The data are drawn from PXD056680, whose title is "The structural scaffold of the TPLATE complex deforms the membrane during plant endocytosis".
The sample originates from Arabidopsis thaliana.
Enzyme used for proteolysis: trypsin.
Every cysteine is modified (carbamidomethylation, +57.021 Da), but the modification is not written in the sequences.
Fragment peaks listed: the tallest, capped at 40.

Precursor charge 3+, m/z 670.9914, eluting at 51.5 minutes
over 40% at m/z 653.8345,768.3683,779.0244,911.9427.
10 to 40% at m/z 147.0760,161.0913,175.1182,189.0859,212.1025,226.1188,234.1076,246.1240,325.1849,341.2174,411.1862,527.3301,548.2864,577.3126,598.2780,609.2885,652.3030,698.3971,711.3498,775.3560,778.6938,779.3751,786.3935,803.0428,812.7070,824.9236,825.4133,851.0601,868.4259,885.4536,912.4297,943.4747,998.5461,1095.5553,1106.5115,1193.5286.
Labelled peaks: {"161.0913": "a2", "189.0859": "b2", "341.2174": "y3", "548.2864": "y9 2+", "653.8345": "y11 2+", "698.3971": "y6", "711.3498": "y12 2+", "768.3683": "y13 2+", "868.4259": "y15 2+", "911.9427": "y16 2+"}
Assignment: TSSSLNDPNPNWSNRPPK, confident, 99%
Mods: none | Elemental formula: C85H131N27O30 | Monoisotopic mass: 2009.9555 Da | Precursor error: -1.6 ppm | Explained intensity: 33% | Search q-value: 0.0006 | Observed mass: 2009.952 Da | Specificity: one end was not made by the enzyme | Stretches of unproven order: T1-S2, S4-L5, P8-N9, P10-W12, S13-R15, P16-K18